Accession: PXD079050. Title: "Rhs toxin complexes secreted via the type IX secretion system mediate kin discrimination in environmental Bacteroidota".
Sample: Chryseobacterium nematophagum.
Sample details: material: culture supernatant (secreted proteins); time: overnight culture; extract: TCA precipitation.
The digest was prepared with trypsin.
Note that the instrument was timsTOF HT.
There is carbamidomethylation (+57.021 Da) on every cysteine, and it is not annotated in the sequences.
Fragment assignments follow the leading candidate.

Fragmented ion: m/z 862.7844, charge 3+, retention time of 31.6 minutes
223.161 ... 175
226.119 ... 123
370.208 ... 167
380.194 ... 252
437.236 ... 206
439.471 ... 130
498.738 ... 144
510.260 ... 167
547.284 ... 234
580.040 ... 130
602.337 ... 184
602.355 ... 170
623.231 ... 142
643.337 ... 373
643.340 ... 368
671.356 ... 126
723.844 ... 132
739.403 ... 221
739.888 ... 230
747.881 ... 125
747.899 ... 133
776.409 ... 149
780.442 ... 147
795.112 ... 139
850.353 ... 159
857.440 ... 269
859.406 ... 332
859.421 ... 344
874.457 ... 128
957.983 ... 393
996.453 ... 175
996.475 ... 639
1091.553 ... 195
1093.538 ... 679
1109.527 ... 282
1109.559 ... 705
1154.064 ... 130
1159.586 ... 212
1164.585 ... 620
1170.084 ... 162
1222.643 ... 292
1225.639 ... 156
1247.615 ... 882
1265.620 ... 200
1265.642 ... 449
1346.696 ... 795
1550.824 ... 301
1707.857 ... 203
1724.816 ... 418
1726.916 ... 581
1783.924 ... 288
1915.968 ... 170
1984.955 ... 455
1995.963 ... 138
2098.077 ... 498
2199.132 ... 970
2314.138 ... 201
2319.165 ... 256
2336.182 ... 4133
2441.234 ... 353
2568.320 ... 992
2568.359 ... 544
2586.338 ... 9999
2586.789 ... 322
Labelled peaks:
643.337,y5
859.406,y7
996.475,y8
498.738,y8 2+
1109.559,y9
1222.643,y10
1550.824,y14
857.440,y15 2+
1984.955,y18
2098.077,y19
2199.132,y20
2336.182,y21
602.337,b5
437.236,b8 2+
1093.538,b10
547.284,b10 2+
1164.585,b11
1265.620,b12
739.403,b14 2+
1091.553,y9-H2O
2319.165,y21-NH3
1159.586,y21-H2O 2+
1247.615,b12-H2O
1346.696,b13-H2O
2586.338,parent
Call: HIHTLAEAYGATVILHTDHCAKK
Conf.: 99%
Chemical formula: C114H180N34O33S | Precursor error: +5.4 ppm | Share of listed intensity explained: 71% | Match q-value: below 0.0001 | Observed mass: 2585.331 Da | Residues whose order the peaks leave open: H1-I2, A6-A8, T17-D18, H19-K23